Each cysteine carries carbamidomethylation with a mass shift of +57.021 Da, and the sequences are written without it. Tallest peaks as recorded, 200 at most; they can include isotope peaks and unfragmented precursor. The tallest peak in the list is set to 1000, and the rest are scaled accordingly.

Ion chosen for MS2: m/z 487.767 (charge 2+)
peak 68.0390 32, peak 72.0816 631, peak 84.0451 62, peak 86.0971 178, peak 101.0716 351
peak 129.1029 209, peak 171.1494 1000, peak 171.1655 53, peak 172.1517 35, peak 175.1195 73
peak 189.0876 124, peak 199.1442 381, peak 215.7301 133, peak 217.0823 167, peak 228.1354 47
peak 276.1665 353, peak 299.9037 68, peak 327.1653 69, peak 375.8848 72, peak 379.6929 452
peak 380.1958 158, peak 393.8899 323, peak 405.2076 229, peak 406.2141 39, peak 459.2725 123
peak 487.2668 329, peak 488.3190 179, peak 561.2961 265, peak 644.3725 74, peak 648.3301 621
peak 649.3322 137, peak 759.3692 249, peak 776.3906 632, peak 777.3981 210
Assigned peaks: 175.12 -> y1 +R; 276.17 -> y2 +T; 405.21 -> y3 +E; 561.30 -> y5 +GV; 648.33 -> y6 +S; 776.39 -> y7 +Q; 199.14 -> b2 +VV; 759.37 -> y7-NH3; 379.69 -> y7-H2O 2+; 171.15 -> a2; 228.14 -> internal VQ; 72.08 -> Imm-V; 84.05 -> Imm-E-H2O; 101.07 -> Imm-Q; 172.15 -> a2 iso1; 380.20 -> y7-H2O 2+ iso1; 406.21 -> y3 iso1; 649.33 -> y6 iso1; 777.40 -> y7 iso1
What it could be:
* VVQSGVETR, very high
Mods: none
Matched intensity: 74%
Residues whose order the peaks leave open: G5-V6

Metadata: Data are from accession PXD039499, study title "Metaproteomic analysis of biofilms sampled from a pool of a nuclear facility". Sample details: organism: biofilm bacterial community (Sphingomonas, Caulobacter, Acidovorax); material: biofilm scraped from pool wall; setting: storage pool for radioactive materials in a nuclear facility. The peptides come from proteins digested with trypsin. MS instrument: Q Exactive HF.